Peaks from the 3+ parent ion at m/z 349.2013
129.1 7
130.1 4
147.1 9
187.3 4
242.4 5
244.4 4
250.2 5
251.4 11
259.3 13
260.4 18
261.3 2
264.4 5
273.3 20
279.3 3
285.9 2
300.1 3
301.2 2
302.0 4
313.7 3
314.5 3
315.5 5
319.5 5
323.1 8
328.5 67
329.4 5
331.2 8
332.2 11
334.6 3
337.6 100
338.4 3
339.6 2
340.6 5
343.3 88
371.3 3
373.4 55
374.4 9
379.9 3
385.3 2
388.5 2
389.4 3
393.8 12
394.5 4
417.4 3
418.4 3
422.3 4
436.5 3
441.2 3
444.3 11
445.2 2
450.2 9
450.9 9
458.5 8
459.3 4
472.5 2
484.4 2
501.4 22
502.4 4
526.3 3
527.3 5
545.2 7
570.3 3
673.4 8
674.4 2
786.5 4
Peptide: KADETQILK
How sure: confident
Other possibilities: -
Modified residues: none
Precursor mass error: +0.5 ppm
Observed mass: 1044.582 Da
Peak assignments: [(337.6, "b6++"), (343.3, "precursor-H2O+++"), (328.5, "b6-H2O++"), (373.4, "y3"), (501.4, "y4"), (273.3, "b5++"), (260.4, "y2"), (393.8, "b7++"), (251.4, "y4++"), (444.3, "b4"), (147.1, "y1"), (450.2, "b8++ or y8-H2O++"), (374.4, "y3 M+1"), (673.4, "b6"), (545.2, "b5"), (786.5, "b7"), (502.4, "y4 M+1"), (674.4, "b6 M+1"), (445.2, "b4 M+1")]

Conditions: The study's record names Bathymodiolus thermophilus and Bathymodiolus azoricus. Experimental condition: material: gill tissue. Cleavage enzyme: trypsin. The fragment scans are low resolution (about ±0.5 m/z).